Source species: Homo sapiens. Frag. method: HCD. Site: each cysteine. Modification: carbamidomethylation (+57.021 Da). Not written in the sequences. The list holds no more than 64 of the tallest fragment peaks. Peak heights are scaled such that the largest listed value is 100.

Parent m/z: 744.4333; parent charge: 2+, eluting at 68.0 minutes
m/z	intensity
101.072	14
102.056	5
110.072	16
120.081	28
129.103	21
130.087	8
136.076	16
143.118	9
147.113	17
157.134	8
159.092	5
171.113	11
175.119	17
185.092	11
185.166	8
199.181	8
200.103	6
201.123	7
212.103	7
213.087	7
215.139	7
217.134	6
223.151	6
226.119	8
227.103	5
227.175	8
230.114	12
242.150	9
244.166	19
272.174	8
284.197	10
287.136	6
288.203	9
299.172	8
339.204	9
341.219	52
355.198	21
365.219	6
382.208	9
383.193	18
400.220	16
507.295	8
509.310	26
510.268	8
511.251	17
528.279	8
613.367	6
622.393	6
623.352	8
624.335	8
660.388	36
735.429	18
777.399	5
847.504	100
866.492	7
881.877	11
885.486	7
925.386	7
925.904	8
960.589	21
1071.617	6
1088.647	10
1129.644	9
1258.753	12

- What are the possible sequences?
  {"QTGLQIPQLPAPPK": 0.99}

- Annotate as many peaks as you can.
  y1 +K at 147.113, y2 +P at 244.166, y3 +P at 341.219, y5 +PA at 509.310, y6 +L at 622.393, y8 +PQ at 847.504, y9 +I at 960.589, y10 +Q at 1088.647, y12 +GL at 1258.753, b2 +QT at 230.114, b3 +G at 287.136, b4 +L at 400.220, b5 +Q at 528.279, y1-18 at 129.103, y1-17 at 130.087, y10-17 at 1071.617, b2-18 at 212.103, b2-17 at 213.087, b4-18 at 382.208, b4-17 at 383.193, b5-18 at 510.268, b5-17 at 511.251, b6-18 at 623.352, b6-17 at 624.335, b11-18 at 1129.644, a1 at 101.072, precursor-18(2+) at 735.429, int. GL-28 at 143.118, int. GL at 171.113, int. PQ at 226.119, int. LQ at 242.150, int. GLQ at 299.172, int. QIP at 339.204, int. PQLPA at 507.295